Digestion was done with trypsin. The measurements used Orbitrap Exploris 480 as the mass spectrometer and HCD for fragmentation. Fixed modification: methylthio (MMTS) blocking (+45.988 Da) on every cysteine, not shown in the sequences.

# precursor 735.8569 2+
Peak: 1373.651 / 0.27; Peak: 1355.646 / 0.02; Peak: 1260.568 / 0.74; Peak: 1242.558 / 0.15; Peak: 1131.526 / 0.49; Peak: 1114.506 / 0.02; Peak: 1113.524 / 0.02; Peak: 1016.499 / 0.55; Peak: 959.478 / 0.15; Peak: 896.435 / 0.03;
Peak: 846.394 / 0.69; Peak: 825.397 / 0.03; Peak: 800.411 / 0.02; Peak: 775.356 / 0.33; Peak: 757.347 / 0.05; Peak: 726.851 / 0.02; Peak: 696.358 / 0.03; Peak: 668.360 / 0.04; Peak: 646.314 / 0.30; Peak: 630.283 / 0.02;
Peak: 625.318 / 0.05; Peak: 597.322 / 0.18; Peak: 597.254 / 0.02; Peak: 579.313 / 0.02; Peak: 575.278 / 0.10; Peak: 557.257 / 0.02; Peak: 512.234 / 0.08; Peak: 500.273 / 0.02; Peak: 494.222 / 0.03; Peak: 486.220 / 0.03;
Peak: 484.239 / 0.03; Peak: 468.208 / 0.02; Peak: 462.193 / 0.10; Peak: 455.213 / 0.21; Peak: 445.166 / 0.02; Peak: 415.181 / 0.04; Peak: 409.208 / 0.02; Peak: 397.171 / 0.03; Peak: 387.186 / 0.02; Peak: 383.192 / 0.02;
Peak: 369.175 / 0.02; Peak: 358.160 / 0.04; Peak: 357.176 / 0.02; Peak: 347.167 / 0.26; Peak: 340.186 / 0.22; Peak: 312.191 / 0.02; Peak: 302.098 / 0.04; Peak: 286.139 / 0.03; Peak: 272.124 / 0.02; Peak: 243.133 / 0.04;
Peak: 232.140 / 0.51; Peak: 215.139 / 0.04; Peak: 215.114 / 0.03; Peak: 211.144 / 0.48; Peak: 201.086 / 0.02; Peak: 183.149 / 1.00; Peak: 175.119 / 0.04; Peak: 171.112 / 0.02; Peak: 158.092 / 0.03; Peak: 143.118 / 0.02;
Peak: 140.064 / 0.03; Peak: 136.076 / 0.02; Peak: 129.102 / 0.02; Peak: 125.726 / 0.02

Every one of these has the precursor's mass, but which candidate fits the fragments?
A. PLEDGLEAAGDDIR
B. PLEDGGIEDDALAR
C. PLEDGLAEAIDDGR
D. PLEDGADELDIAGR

It's C: PLEDGLAEAIDDGR. Matches among the b and y ions: 16 for A, 10 for B, 21 for C and 11 for D.

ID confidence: confident, 99%
Peaks accounted for: [(175.119, "y1+"), (232.140, "y2+"), (347.167, "y3+"), (462.193, "y4+"), (575.278, "y5+"), (646.314, "y6+"), (775.356, "y7+"), (846.394, "y8+"), (959.478, "y9+"), (1016.499, "y10+"), (1131.526, "y11+"), (1260.568, "y12+"), (1373.651, "y13+"), (211.144, "b2+"), (340.186, "b3+"), (455.213, "b4+"), (512.234, "b5+"), (625.318, "b6+"), (696.358, "b7+"), (825.397, "b8+"), (896.435, "b9+"), (158.092, "y1-NH3+"), (215.114, "y2-NH3+"), (445.166, "y4-NH3+"), (757.347, "y7-H2O+"), (1113.524, "y11-H2O+"), (1114.506, "y11-NH3+"), (1242.558, "y12-H2O+"), (1355.646, "y13-H2O+"), (494.222, "b5-H2O+"), (183.149, "a2+"), (312.191, "a3+"), (484.239, "a5+"), (597.322, "a6+"), (668.360, "a7+"), (726.851, "precursor-H2O++"), (143.118, "int. GL-CO"), (171.112, "int. GL"), (201.086, "int. AE"), (215.139, "int. LE-CO"), (243.133, "int. LE"), (272.124, "int. AEA"), (286.139, "int. DGL"), (302.098, "int. EDG"), (357.176, "int. DGLA"), (358.160, "int. LED"), (415.181, "int. LEDG")]